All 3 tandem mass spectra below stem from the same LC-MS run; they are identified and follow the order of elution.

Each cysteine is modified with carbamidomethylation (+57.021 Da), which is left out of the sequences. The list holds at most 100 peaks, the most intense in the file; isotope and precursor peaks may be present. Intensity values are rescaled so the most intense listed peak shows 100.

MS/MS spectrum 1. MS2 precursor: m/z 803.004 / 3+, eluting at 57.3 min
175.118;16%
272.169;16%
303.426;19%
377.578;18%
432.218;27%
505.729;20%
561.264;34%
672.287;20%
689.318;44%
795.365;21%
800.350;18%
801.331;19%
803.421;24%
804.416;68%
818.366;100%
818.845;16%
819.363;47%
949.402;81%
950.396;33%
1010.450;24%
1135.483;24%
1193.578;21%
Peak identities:
- 175.118: y1
- 432.218: y3
- 561.264: y4
- 689.318: y5
- 818.366: y6
- 949.402: y7
- 1135.483: y8
- 795.365: b8
- 1010.450: b10
- 505.729: b10++
- 672.287: y5-NH3
- 800.350: y6-H2O
- 801.331: y6-NH3
- 819.363: y6 13C
Candidates:
  IGETHEGASQM(ox)DWMEQEQER (confidence 90%)
Backbone bonds with an ion: 9 of 19
Species: Bacillus atrophaeus
Measured neutral mass: 2405.990 Da

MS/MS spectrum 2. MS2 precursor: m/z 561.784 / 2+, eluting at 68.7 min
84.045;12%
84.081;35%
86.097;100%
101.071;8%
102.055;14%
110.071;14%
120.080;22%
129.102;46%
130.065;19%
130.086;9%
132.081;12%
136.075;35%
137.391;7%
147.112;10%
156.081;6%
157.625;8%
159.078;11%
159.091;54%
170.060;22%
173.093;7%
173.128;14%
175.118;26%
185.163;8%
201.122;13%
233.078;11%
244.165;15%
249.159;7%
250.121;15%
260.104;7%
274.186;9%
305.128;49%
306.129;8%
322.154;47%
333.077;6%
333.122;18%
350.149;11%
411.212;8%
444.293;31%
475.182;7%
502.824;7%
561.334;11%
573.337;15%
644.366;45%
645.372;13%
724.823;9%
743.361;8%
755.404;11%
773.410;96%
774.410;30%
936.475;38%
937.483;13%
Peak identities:
- 175.118: y1
- 274.186: y2
- 444.293: y4
- 573.337: y5
- 644.366: y6
- 773.410: y7
- 936.475: y8
- 350.149: b2
- 755.404: y7-H2O
- 322.154: a2
- 84.045: immonium E-H2O
- 102.055: immonium E
- 136.075: immonium Y
- 159.091: immonium W
- 645.372: y6 13C
- 774.410: y7 13C
- 937.483: y8 13C
Candidates:
  WYEAEAVVR (confidence 99%)
Backbone bonds with an ion: 7 of 8
Species: Bacillus atrophaeus
Measured neutral mass: 1121.553 Da

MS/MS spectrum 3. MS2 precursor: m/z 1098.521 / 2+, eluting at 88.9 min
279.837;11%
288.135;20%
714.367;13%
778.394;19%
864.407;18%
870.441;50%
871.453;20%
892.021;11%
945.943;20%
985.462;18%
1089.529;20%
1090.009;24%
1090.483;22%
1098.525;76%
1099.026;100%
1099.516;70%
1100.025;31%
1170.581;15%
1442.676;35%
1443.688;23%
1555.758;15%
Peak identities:
- 714.367: y5
- 870.441: y7
- 985.462: y8
- 1170.581: y10
- 1442.676: y13
- 1555.758: y14
- 778.394: y14++
- 864.407: y16++
- 945.943: y17++
- 288.135: b3-H2O
- 1089.529: p-H2O++
- 1090.009: p-NH3++
- 1443.688: y13 13C
Candidates:
  ASFYGDLGTNGKDGVQFYTR (confidence 90%)
Backbone bonds with an ion: 8 of 19
Species: Bacillus atrophaeus
Measured neutral mass: 2195.027 Da

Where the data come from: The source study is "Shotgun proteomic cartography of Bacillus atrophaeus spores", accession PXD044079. This one is from Bacillus atrophaeus ATCC 9372. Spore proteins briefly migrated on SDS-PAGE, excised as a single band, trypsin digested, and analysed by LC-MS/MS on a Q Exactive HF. Conditions of this sample: strain: ATCC 9372; material: spores; extract: SDS-PAGE single band, trypsin digest. Proteolytic enzyme: trypsin. Which instrument? Q Exactive HF.